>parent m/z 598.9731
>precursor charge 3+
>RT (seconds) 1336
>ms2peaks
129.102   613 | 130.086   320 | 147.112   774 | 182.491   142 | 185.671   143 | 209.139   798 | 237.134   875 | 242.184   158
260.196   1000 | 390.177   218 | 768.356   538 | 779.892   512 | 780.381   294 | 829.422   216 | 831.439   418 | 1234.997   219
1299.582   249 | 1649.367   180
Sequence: HVFEEHGKVEEVDIK [high]
Elemental formula: C80H123N21O26 | Calculated monoisotopic mass: 1793.8948 Da | Precursor mass error: +1.5 ppm | Intensity explained: 84% | Backbone bonds with an ion: 6 of 14 | Organism: Caenorhabditis elegans | Neutral mass: 1793.897 Da | Order not shown by the fragments: F3-H6, G7-K8, V9-D13
Explained peaks:
260.196,y2
237.134,b2
209.139,a2
147.112,y1
129.102,y1-18
768.356,b13(2+)
779.892,y13(2+)
831.439,y7
130.086,y1-17
390.177,b6(2+)
829.422,y14(2+)
242.184,y2-18

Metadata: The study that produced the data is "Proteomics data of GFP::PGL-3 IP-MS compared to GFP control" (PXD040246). The sample under study is from Caenorhabditis elegans. Sample conditions: material: embryos; treatment: heat stress (26 °C); extract: GFP-Trap immunoprecipitation. Digestion protease: trypsin. Fragmentation by HCD; spectra measured on Orbitrap Exploris 480.